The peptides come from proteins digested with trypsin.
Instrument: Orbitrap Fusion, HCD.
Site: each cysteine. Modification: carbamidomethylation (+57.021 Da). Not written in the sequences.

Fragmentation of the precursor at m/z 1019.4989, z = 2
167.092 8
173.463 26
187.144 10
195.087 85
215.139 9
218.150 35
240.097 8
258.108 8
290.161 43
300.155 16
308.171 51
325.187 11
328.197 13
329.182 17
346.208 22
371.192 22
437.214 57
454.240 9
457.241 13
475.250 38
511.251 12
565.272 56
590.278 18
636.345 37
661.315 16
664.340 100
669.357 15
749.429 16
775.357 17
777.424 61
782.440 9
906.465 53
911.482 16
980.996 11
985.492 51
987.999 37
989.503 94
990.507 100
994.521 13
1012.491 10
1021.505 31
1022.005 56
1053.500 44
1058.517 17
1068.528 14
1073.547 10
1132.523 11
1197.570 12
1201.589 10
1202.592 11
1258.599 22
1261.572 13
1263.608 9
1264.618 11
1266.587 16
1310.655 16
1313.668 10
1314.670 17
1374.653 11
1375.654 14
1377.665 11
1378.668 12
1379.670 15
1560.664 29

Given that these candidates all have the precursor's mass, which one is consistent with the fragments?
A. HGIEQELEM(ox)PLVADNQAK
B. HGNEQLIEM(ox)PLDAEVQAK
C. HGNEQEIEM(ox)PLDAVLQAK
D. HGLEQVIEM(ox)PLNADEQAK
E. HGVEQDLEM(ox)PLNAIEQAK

Option: D; peptide: HGLEQVIEM(ox)PLNADEQAK. Match counts for b and y ions: 6 for A, 3 for B, 3 for C, 18 for D and 4 for E.

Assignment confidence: confident, 99%
Ion assignments: 218.150 -> y2, 346.208 -> y3, 475.250 -> y4, 590.278 -> y5, 661.315 -> y6, 775.357 -> y7, 985.492 -> y9, 1132.523 -> y10, 1261.572 -> y11, 1374.653 -> y12, 195.087 -> b2, 308.171 -> b3, 437.214 -> b4, 565.272 -> b5, 664.340 -> b6, 777.424 -> b7, 906.465 -> b8, 1053.500 -> b9, 328.197 -> y3-H2O, 329.182 -> y3-NH3, 457.241 -> y4-H2O, 1068.528 -> y10-CH4SO, 1197.570 -> y11-CH4SO, 1310.655 -> y12-CH4SO, 290.161 -> b3-H2O, 989.503 -> b9-CH4SO, 167.092 -> a2, 636.345 -> a6, 749.429 -> a7, 240.097 -> EQ-H2O internal, 258.108 -> EQ internal, 300.155 -> GLE internal, 325.187 -> PLN internal, 371.192 -> LEQ internal, 511.251 -> PLNAD internal, 990.507 -> b9-CH4SO+i, 1375.654 -> y12+i